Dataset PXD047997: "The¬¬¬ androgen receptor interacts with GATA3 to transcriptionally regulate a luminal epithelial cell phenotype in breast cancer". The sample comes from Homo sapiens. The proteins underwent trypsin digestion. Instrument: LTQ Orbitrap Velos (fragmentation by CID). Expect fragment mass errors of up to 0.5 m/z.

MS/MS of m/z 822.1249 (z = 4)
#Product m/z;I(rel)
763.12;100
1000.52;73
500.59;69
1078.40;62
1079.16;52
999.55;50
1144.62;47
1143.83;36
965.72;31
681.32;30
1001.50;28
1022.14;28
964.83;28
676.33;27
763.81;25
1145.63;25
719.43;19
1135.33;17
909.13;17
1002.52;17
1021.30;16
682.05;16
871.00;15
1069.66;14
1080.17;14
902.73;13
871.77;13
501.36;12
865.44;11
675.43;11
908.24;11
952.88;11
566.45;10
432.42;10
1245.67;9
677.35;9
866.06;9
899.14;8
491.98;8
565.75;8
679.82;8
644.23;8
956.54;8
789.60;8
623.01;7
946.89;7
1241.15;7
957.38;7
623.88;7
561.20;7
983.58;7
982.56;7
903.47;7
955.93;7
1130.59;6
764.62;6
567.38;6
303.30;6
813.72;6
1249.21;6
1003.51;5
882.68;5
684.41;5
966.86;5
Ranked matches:
* ADNNFN(deam)KEQQNAFYEILNMPNLN(deam)EEQR - 15%
* ADN(deam)NFNKEQQNAFYEILNMPNLN(deam)EEQR - 15%
* ADNN(deam)FNKEQQNAFYEILNMPNLN(deam)EEQR - 15%
* anything else - 55%
Observed mass: 3284.470 Da
Ion assignments for the first candidate: 303.30: y2, 432.42: y3, 500.59: y8(2+), 561.20: y4, 566.45: y9(2+), 676.33: y5, 882.68: y14(2+), 899.14: b15-18(2+), 903.47: y7, 908.24: b15(2+), 909.13: y22(3+), 964.83: b16(2+), 1000.52: y8, 1001.50: y8+i, 1021.30: b17(2+), 1078.40: b18(2+), 1143.83: b19(2+), 1241.15: y20(2+), 1245.67: y10, 1249.21: b21(2+)